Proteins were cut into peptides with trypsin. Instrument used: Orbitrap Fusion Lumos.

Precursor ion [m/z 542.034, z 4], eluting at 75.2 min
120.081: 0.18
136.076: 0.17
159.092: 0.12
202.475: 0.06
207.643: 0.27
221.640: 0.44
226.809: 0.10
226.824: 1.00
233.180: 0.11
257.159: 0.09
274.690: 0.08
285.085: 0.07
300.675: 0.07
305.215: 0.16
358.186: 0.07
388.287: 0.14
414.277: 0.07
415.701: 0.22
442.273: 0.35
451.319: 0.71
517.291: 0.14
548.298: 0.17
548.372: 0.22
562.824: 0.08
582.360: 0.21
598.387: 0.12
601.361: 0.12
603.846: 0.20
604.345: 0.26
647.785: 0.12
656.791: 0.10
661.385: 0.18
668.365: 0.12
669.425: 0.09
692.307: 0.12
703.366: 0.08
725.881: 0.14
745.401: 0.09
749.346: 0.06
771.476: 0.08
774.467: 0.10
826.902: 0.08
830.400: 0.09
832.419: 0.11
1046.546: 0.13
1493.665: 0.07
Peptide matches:
1. [TMTpro]-HASDDEPFSALAFK[TMTpro] + a sodium ion in place of a proton (+21.982 Da) (site open) [90%]
Measured neutral mass: 2164.107 Da
Labelled peaks:
451.319	y1+
598.387	y2+
669.425	y3+
668.365	y9++
725.881	y10++
826.902	y12++
442.273	b1+
221.640	b1++
257.159	b2++
300.675	b3++
358.186	b4++
830.400	b5+
415.701	b5++
656.791	b9++
692.307	b10++
647.785	b9-H2O++
414.277	a1+
120.081	imm F
305.215	cleaved tag